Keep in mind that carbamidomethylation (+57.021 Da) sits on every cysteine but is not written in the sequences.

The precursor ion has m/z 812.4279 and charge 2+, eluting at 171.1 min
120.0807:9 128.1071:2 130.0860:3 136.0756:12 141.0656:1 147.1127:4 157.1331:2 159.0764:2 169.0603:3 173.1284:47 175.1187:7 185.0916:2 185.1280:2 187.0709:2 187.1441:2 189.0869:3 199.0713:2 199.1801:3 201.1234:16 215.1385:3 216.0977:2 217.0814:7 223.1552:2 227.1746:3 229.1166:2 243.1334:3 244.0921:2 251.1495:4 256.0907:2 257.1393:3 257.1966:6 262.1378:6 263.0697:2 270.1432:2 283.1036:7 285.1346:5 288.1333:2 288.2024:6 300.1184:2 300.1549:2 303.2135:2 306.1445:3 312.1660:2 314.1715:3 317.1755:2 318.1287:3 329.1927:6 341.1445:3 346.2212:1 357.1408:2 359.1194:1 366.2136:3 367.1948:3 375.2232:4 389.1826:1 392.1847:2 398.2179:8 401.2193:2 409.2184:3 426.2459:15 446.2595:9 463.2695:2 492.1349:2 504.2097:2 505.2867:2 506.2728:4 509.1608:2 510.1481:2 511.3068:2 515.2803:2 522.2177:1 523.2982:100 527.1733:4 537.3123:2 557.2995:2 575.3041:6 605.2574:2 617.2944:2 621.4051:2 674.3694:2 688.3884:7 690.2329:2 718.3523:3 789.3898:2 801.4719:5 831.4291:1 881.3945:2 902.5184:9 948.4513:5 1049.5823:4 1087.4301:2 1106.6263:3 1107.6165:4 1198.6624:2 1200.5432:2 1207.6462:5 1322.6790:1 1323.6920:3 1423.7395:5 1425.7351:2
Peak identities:
  147.1127 y1 +K
  262.1378 y2 +D
  375.2232 y3 +L
  446.2595 y4 +A
  575.3041 y5 +E
  688.3884 y6 +L
  801.4719 y7 +L
  902.5184 y8 +T
  1049.5823 y9 +F
  1207.6462 y11 +TG
  1322.6790 y12 +D
  1423.7395 y13 +T
  201.1234 b2 +TV
  130.0860 y1-NH3
  557.2995 y5-H2O
  173.1284 a2
  288.1333 TGF-H2O internal
  300.1184 TDT-H2O internal
  300.1549 ALD internal
  306.1445 TGF internal
  314.1715 LEA internal
  318.1287 TDT internal
  120.0807 F immonium
Interpretation: TVTDTGFTLLEALDK (99%)
Matched intensity: 33% | Cleavages seen: 12 of 14 | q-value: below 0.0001 | Precursor neutral mass: 1622.841 Da

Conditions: The biological source of the sample is Schistosoma mansoni. Sample details: material: male head; time: adult, 45 days after mouse infection; sex: male. Protease used: trypsin.